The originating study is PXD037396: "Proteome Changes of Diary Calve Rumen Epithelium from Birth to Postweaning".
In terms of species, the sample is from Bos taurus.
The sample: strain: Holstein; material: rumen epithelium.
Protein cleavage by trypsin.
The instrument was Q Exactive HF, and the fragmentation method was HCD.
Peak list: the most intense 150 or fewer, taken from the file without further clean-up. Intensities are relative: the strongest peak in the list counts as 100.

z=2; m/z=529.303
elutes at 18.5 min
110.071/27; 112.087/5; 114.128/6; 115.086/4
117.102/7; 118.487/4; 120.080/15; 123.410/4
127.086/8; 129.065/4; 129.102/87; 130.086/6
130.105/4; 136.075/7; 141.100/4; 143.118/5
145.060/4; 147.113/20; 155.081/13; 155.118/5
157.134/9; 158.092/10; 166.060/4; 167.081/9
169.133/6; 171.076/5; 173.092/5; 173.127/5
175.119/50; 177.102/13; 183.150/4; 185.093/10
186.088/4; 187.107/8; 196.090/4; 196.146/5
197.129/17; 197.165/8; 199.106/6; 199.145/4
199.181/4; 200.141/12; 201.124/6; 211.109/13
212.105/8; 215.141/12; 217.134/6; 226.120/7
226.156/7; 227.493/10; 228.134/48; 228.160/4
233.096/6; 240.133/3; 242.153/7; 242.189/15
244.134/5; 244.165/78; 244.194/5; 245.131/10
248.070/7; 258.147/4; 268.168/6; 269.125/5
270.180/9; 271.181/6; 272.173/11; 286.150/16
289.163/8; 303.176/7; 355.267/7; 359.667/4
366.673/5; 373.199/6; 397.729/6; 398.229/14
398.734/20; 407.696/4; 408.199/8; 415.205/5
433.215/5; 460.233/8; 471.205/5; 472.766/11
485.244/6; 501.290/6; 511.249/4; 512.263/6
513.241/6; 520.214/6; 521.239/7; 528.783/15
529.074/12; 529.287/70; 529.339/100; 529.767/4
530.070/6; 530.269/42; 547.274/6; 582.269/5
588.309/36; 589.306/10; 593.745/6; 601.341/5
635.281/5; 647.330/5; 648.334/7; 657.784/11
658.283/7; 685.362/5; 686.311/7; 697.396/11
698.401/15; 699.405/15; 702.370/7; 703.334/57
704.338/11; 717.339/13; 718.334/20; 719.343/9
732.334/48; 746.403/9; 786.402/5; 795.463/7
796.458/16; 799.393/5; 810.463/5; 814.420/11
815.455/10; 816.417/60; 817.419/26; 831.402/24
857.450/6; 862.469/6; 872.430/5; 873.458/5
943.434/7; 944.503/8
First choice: IKIN(+0.98)GLENR [near certain, 98%]
Modified residues: deamidation on N4
Elemental formula: C45H80N14O15
Monoisotopic mass: 1056.5928 Da
Explained intensity: 20%
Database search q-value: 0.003
Species: Bos taurus
Order not shown by the fragments: G5-E7
Peaks accounted for: 112.087 = immonium R-NH3, 158.092 = y1-NH3, 175.119 = y1, 242.189 = b2, 286.150 = y5-NH3(2+), 289.163 = y2, 355.267 = b3, 472.766 = y8(2+), 588.309 = y5, 686.311 = y6-NH3, 703.334 = y6, 704.338 = y6 M+1, 799.393 = y7-NH3, 816.417 = y7, 817.419 = y7 M+1, 944.503 = y8